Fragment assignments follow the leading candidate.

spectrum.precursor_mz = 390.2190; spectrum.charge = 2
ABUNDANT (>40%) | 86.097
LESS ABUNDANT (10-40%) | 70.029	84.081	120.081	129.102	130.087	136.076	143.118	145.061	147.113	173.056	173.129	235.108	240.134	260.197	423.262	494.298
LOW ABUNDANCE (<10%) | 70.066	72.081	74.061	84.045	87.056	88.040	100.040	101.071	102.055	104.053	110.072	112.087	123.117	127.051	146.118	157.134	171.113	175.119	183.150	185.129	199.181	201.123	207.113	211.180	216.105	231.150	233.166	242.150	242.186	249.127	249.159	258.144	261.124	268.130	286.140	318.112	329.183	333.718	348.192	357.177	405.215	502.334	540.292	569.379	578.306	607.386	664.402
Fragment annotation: 147.113 (y1) | 260.197 (y2) | 423.262 (y3) | 494.298 (y4) | 607.386 (y5) | 664.402 (y6) | 173.056 (b2) | 286.140 (b3) | 357.177 (b4) | 129.102 (y1-H2O) | 130.087 (y1-NH3) | 242.186 (y2-H2O) | 268.130 (b3-H2O) | 88.040 (a1) | 145.061 (a2) | 258.144 (a3) | 329.183 (a4) | 143.118 (internal GL-CO) | 157.134 (internal LA-CO) | 171.113 (internal GL) | 185.129 (internal LA) | 207.113 (internal AY-CO) | 235.108 (internal AY) | 242.150 (internal GLA) | 348.192 (internal LAY) | 405.215 (internal GLAY) | 84.081 (Imm-K-NH3) | 86.097 (Imm-L/I) | 136.076 (Imm-Y)
Candidate: N[Deamidated]GLAYLK
Confidence: confident, 99%
Also possible: none
Elemental formula: C36H58N8O11; Bond coverage: 6 of 6; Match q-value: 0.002; Protein match: Myosin-11 (nmy-1, Q20641); Protein positions: 821-827; Order not fixed by the main ion series: none

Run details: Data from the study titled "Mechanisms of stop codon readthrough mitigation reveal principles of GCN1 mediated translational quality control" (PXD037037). Species in the dataset: Caenorhabditis elegans and Homo sapiens. Peptides were produced with trypsin as the protease. Tandem mass spectra were obtained on Q Exactive HF by means of HCD fragmentation.